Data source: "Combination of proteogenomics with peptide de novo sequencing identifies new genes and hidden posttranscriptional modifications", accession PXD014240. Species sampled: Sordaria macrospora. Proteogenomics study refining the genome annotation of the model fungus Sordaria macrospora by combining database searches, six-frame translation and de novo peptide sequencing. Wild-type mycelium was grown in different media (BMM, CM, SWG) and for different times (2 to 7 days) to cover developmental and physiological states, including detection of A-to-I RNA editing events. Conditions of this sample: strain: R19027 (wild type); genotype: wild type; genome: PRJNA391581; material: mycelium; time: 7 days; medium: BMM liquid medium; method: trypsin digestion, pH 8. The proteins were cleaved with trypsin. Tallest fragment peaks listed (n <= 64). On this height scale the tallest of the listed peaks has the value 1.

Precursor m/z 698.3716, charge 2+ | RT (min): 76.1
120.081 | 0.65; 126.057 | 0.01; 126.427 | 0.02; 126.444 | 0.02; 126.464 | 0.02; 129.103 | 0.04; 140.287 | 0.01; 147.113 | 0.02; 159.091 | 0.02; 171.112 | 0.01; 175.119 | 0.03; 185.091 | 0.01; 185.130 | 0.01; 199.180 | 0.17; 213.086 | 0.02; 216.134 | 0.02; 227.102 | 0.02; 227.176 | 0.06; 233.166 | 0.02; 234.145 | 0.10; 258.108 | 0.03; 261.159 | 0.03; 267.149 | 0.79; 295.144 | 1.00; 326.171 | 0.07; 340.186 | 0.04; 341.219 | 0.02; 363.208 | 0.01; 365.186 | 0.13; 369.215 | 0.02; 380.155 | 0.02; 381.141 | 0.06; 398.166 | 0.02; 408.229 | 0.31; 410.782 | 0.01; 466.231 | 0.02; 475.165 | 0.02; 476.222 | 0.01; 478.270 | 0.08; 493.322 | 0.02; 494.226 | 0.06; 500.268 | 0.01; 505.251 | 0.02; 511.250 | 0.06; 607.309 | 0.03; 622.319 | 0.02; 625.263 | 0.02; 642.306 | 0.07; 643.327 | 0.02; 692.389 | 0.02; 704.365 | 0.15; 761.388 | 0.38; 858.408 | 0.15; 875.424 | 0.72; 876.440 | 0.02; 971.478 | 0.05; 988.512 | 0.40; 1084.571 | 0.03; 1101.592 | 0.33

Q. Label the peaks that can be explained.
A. 147.11 (y1); 234.15 (y2); 365.19 (y3); 478.27 (y4); 607.31 (y5); 704.37 (y6); 761.39 (y7); 875.42 (y8); 988.51 (y9); 1101.59 (y10); 295.14 (b2); 408.23 (b3); 129.10 (y1-H2O); 216.13 (y2-H2O); 858.41 (y8-NH3); 971.48 (y9-NH3); 1084.57 (y10-NH3); 267.15 (a2); 199.18 (internal LI-CO); 227.10 (internal PE); 227.18 (internal LI); 233.17 (internal FL-CO); 261.16 (internal FL); 340.19 (internal PEI); 341.22 (internal LIN); 398.17 (internal NGPE); 120.08 (Imm-F)

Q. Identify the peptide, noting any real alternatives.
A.
1) FFLINGPEIMSK: 99%

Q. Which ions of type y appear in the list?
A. y1, y2, y3, y4, y5, y6, y7, y8, y9 and y10.

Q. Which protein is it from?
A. CDC48 protein (SMACR_00109, A0A8S8ZNS3), residues 286 to 297.